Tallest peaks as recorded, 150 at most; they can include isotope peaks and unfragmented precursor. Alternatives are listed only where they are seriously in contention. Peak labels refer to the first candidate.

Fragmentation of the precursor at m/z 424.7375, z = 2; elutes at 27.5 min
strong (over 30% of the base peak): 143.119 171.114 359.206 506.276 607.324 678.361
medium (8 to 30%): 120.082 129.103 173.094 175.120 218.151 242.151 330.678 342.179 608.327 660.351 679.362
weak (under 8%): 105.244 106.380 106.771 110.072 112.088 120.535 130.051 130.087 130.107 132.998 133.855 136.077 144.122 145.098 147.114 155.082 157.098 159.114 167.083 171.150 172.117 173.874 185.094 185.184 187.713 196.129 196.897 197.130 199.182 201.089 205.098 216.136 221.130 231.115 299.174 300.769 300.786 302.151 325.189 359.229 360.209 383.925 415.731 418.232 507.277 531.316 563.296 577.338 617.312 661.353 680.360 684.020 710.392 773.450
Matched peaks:
175.120 y1
359.206 y3
506.276 y4
607.324 y5
678.361 y6
171.114 b2
242.151 b3
342.179 y3-17
660.351 y6-18
330.678 y6-18^2+
325.189 b4-18
143.119 a2
415.731 parent-18^2+
145.098 internal AT-28
155.082 internal AT-18
157.098 internal PS-28
167.083 internal PS-18
173.094 internal AT
185.094 internal PS
112.088 imm R-17
120.082 imm F
144.122 a2 isotope
172.117 b2 isotope
360.209 y3 isotope
507.277 y4 isotope
608.327 y5 isotope
661.353 y6-18 isotope
679.362 y6 isotope
680.360 y6 2nd isotope
Assignment: GLATFPSR, 98%
Mods: none; Theoretical neutral mass: 847.4552 Da; Mass error: +6.2 ppm; Matched intensity: 79%; Bond coverage: 5 of 7; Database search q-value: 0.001; Source protein: Transcription factor Gibbin (AHDC1, Q5TGY3); Protein positions: 884-891; Precursor neutral mass: 847.460 Da

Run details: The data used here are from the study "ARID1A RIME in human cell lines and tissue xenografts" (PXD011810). Sample source (organism): Homo sapiens. Sample details: treatment: BRG1 immunoprecipitation; extract: chromatin-bound proteins (RIME); method: Q Exactive HF, data-dependent MS2, label-free. enzyme=trypsin. Fragmentation used: HCD.